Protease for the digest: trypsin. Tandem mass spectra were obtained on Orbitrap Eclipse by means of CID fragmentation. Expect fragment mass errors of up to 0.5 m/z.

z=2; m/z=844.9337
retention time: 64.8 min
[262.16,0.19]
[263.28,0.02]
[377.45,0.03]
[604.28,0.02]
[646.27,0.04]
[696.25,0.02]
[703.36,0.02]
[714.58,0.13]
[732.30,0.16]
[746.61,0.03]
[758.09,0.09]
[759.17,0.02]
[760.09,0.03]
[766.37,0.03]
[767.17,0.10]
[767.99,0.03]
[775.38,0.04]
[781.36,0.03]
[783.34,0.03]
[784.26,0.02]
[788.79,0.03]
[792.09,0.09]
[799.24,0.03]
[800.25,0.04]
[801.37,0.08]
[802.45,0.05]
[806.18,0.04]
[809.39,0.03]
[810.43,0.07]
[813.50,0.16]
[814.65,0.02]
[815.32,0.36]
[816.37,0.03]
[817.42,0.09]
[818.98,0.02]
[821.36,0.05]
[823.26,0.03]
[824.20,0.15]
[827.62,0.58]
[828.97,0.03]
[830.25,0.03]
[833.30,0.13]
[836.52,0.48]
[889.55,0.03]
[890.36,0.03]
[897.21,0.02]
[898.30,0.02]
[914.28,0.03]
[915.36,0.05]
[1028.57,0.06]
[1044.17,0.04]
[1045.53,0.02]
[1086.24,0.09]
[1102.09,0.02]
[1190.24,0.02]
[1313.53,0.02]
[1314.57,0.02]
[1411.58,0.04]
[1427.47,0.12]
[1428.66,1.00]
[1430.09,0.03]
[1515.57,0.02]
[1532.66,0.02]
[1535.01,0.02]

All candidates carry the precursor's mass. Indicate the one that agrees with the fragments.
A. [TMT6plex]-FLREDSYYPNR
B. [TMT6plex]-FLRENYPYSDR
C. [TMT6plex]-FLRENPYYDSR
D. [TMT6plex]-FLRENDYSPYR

C, that is, [TMT6plex]-FLRENPYYDSR.

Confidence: confident
Ions assigned:
y2 262.16
b3 646.27
y5 703.36
b9++ 714.58
b10++ or b4-NH3 758.09
b4 775.38
y6-NH3 783.34
y6 800.25
b5 889.55
y7-NH3 897.21
y7 914.28
b9 1427.47